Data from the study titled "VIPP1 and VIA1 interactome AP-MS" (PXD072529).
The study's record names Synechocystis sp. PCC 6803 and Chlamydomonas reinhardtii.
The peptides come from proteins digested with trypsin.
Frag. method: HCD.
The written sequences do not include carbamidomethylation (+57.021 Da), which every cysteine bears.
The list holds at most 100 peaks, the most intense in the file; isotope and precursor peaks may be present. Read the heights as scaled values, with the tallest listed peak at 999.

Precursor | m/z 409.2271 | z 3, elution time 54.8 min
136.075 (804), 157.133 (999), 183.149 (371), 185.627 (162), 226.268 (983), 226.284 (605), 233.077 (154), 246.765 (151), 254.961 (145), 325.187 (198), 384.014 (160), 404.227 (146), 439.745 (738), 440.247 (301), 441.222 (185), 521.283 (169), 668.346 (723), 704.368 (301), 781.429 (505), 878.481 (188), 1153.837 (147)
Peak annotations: 136.075 (imm(Y)); 157.133 (a2); 325.187 (internal PLN); 439.745 (y7++); 440.247 (y7++ isotope); 441.222 (y3); 521.283 (y8++); 668.346 (y5); 704.368 (internal PLNLHE); 781.429 (y6); 878.481 (y7)
Proposed peptide: AIYPLNLHER (very high)
Mods: none | Share of listed intensity explained: 63% | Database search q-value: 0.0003 | Species: Chlamydomonas reinhardtii